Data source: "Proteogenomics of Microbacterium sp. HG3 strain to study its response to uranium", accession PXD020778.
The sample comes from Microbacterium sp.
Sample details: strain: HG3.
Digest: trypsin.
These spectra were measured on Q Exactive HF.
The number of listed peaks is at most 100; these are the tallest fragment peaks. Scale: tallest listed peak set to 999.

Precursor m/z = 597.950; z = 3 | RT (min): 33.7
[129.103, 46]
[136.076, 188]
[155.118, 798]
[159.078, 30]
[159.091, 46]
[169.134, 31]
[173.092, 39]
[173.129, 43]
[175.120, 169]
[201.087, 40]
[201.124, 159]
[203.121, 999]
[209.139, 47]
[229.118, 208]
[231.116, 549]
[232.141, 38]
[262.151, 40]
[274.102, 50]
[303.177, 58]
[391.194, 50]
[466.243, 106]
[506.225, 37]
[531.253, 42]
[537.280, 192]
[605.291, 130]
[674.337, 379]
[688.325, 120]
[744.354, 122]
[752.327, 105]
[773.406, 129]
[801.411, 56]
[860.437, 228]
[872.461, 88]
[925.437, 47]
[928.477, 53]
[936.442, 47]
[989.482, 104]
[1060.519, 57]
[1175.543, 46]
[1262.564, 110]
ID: VMVEASDAESVHAYAGR 99%
Theoretical neutral mass: 1790.8257 Da; Explained intensity: 67%; Cleavages seen: 13 of 16; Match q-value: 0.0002; Observed mass: 1790.828 Da; Stretches of unproven order: V1-M2, V3-A5
Peak identities: 203.121 [a2], 231.116 [b2], 674.337 [y6], 860.437 [y8], 229.118 [internal VE], 537.280 [y5], 136.076 [immonium Y], 175.120 [y1], 201.124 [internal VE-CO], 773.406 [y7], 1262.564 [y12], 466.243 [y4], 989.482 [y9], 303.177 [y3], 1060.519 [y10], 274.102 [internal ASD], 1175.543 [y11], 201.087 [internal EA], 173.092 [internal EA-CO], 232.141 [y2], 159.078 [internal AS]